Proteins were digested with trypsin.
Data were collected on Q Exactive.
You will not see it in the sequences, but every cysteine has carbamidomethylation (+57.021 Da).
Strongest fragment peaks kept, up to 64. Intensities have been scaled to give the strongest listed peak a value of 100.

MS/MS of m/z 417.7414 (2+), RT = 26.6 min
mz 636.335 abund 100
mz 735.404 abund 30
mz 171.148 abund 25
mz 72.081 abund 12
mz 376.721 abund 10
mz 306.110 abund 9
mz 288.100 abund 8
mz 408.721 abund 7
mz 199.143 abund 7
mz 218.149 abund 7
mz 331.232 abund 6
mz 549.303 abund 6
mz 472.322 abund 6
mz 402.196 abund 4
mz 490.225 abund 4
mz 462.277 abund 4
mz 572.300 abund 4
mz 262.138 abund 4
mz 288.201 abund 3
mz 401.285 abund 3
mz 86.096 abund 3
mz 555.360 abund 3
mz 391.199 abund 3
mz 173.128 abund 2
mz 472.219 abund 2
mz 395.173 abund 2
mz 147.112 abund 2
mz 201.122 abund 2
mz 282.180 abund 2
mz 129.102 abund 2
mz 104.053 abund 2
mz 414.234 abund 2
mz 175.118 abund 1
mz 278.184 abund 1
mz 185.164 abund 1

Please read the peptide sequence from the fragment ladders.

With a charge of 2+, the precursor at m/z 417.7414 amounts to 833.468 Da as a neutral molecule.

y ladder, starting at 19.018 for water plus a proton, read from the C-terminus:
y1 147.112: +128.094 = K
y2 218.149: +71.037 = A
y3 331.232: +113.083 = L/I
y4 462.277: +131.045 = M
y5 549.303: +87.026 = S
y6 636.335: +87.032 = S
y7 735.404: +99.069 = V
Between the last y ion and the whole peptide (MH+): 99.07 = V

The matching peptide is VVSSMLAK; 833.468 Da is its calculated mass. Telling L from I takes more than these masses.

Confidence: 99%
Ions assigned:
ion	m/z
y(1)	147.112
y(2)	218.149
y(3)	331.232
y(4)	462.277
y(5)	549.303
y(6)	636.335
y(7)	735.404
b(2)	199.143
y(1)-H2O	129.102
y(2)-NH3	201.122
a(2)	171.148
internal-SSM-H2O	288.100
internal-SSM	306.110
imm(V)	72.081
imm(L/I)	86.096
imm(M)	104.053